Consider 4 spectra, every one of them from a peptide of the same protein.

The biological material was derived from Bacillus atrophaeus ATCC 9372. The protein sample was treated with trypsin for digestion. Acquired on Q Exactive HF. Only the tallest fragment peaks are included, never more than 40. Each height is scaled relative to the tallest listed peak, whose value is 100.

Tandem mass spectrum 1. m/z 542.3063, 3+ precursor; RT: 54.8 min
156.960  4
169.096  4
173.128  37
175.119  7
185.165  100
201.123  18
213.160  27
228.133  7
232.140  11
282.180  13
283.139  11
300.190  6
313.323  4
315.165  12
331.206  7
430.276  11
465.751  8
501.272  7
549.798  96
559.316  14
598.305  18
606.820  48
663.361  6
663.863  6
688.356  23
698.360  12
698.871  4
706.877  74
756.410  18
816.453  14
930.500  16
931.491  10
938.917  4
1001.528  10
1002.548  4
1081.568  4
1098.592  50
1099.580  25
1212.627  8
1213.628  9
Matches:
1) IVSINPANKEEVVGR, probability 99%
Ion assignments:
int PA 169.10
int SI-CO 173.13
y1+ 175.12
a2+ 185.17
int SI 201.12
b2+ 213.16
int IN 228.13
y2+ 232.14
b3-H2O+ 282.18
int NPA 283.14
b3+ 300.19
int SIN 315.17
y3+ 331.21
y4+ 430.28
y8++ 465.75
y9++ 501.27
y10++ 549.80
y5+ 559.32
y11-NH3++ 598.31
y11++ 606.82
y12++ 663.36
y12++ iso1 663.86
y6+ 688.36
y13-NH3++ 698.36
y13++ 706.88
y14++ 756.41
y7+ 816.45
y8+ 930.50
y9+ 1001.53
y10-NH3+ 1081.57
y10+ 1098.59
y11+ 1212.63
y11+ iso1 1213.63

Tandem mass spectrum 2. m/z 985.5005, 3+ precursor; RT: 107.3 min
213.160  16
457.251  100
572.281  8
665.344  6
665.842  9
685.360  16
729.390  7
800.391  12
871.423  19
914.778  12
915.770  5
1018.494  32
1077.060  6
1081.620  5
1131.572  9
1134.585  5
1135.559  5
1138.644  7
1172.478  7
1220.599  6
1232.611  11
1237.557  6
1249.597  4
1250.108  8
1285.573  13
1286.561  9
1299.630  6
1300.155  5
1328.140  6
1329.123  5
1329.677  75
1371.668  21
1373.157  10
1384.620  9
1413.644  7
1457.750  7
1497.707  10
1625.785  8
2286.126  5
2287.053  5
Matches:
1) LVSGGTGDDSKGYFIKPTIFADLDPNAR, probability 99%
Ion assignments:
b2+ 213.16
y4+ 457.25
y5+ 572.28
y12++ 665.34
y12++ iso1 665.84
y6+ 685.36
y13++ 729.39
y7+ 800.39
y8+ 871.42
y26+++ 914.78
y9+ 1018.49
y19++ 1077.06
y10+ 1131.57
y20++ 1134.59
b22++ 1135.56
y22++ 1220.60
y11+ 1232.61
b13+ 1237.56
b24++ 1249.60
b24++ iso1 1250.11
y24++ 1299.63
y25++ 1328.14
y12+ 1329.68
y26++ 1371.67
b14+ 1384.62
y13+ 1457.75
b15+ 1497.71
b16+ 1625.79

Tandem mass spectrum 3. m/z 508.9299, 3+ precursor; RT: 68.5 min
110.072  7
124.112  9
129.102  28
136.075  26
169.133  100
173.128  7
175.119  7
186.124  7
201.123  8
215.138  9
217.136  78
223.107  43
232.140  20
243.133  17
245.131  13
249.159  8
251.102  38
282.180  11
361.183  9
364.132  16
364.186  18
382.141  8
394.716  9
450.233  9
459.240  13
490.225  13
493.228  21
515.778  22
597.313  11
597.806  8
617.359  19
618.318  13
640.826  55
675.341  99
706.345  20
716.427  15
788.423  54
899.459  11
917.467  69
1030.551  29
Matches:
1) IMSYIEIGKEEGR, probability 99%
Ion assignments:
Imm-Y 136.08
y1+ 175.12
int GK 186.12
int IE-CO 215.14
a2+ 217.14
int SY-CO 223.11
y2+ 232.14
int IE 243.13
b2+ 245.13
int SY 251.10
y3+ 361.18
int MSY-H2O 364.13
int SYI 364.19
int MSY 382.14
y7++ 394.72
y8-H2O++ 450.23
y8++ 459.24
y4+ 490.23
int SYIE 493.23
y9++ 515.78
y10++ 597.31
y5+ 618.32
y11++ 640.83
y6+ 675.34
y12++ 706.35
y7+ 788.42
y8-H2O+ 899.46
y8+ 917.47
y9+ 1030.55

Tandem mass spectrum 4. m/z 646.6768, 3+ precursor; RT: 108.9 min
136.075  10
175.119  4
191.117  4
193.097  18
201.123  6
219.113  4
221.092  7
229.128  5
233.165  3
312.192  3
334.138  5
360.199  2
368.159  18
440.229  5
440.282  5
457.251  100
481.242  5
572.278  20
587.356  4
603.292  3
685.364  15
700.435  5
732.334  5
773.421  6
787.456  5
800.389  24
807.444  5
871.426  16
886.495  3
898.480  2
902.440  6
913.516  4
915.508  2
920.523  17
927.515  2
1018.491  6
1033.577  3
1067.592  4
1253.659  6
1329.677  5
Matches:
1) GYFIKPTIFADLDPNAR, probability 99%
Ion assignments:
Imm-Y 136.08
y1+ 175.12
int FA-CO 191.12
a2+ 193.10
int FA 219.11
b2+ 221.09
y4++ 229.13
int PTI 312.19
int FAD 334.14
y3+ 360.20
b3+ 368.16
y4-NH3+ 440.23
y4+ 457.25
b4+ 481.24
y5+ 572.28
y6+ 685.36
y7+ 800.39
b7+ 807.44
y8+ 871.43
b8+ 920.52
y9+ 1018.49
b9+ 1067.59
b11+ 1253.66
y12+ 1329.68

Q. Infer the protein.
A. 1-pyrroline-5-carboxylate dehydrogenase (rocA, A0ABM5M4L2).

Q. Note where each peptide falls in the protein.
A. IVSINPANKEEVVGR (52-66), IMSYIEIGKEEGR (371-383), LVSGGTGDDSKGYFIKPTIFADLDPNAR (384-411), GYFIKPTIFADLDPNAR (395-411).

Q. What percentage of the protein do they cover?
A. Residue count: 56 covered of 515 total (11%).